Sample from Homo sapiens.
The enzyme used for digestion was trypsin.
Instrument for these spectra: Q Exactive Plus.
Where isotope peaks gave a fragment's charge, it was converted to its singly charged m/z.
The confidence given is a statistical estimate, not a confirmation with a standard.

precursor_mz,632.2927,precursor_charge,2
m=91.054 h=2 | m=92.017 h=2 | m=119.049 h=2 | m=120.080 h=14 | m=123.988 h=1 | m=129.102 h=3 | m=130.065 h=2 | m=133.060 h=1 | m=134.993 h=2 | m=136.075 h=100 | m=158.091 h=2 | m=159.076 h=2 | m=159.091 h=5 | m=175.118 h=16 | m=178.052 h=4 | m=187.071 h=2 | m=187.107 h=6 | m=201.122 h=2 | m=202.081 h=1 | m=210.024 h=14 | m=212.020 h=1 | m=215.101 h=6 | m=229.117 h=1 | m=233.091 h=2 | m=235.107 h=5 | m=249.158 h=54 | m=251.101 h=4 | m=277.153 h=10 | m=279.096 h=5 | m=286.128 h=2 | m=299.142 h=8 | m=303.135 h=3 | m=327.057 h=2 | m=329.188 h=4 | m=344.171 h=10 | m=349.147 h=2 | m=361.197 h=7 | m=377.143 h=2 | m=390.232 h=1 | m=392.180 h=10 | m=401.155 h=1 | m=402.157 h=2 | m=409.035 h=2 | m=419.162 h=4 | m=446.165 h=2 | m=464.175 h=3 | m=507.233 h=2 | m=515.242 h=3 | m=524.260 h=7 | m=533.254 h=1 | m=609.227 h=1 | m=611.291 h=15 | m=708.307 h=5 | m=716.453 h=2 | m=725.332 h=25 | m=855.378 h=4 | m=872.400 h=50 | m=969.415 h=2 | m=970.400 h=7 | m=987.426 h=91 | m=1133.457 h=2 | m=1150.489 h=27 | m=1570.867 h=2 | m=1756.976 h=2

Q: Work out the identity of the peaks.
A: 175.118: y1+, 361.197: y2+, 524.260: y3+, 611.291: y4+, 725.332: y5+, 872.400: y6+, 987.426: y7+, 1150.489: y8+, 277.153: b2+, 392.180: b3+, 158.091: y1-NH3+, 344.171: y2-NH3+, 507.233: y3-NH3+, 708.307: y5-NH3+, 855.378: y6-NH3+, 969.415: y7-H2O+, 970.400: y7-NH3+, 1133.457: y8-NH3+, 249.158: a2+, 202.081: internal NS, 233.091: internal SY-H2O, 251.101: internal SY, 279.096: internal YD, 349.147: internal FNS, 377.143: internal DFN, 464.175: internal DFNS, 120.080: imm(F), 136.075: imm(Y), 159.091: imm(W)

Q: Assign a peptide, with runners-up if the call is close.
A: LYDFNSYWR (almost certain, 99%)

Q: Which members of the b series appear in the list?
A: b2 and b3.